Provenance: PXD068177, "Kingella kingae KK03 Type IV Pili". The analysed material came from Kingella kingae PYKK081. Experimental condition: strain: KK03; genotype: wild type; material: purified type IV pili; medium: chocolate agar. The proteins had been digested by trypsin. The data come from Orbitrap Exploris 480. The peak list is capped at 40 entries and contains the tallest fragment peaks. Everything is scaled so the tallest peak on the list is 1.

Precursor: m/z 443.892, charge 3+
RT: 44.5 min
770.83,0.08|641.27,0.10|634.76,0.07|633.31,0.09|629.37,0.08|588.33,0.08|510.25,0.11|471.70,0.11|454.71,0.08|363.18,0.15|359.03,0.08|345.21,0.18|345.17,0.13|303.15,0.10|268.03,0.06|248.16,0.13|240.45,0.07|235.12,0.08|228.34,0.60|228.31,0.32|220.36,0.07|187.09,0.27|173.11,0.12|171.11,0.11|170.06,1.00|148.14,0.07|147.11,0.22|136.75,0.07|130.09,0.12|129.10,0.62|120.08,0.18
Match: HPQFMTAEQIK (confidence 99%)
Intensity explained: 31%
Bonds covered: 5 of 10
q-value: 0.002
Protein match: LysM domain/BON superfamily protein (NCTC10529_01113, A0AAX2J3G1)
Measured neutral mass: 1328.654 Da
Fragment matches: 147.11 is y1 | 588.33 is y5 | 235.12 is b2 | 363.18 is b3 | 510.25 is b4 | 129.10 is y1-H2O | 130.09 is y1-NH3 | 345.17 is b3-H2O | 120.08 is immonium F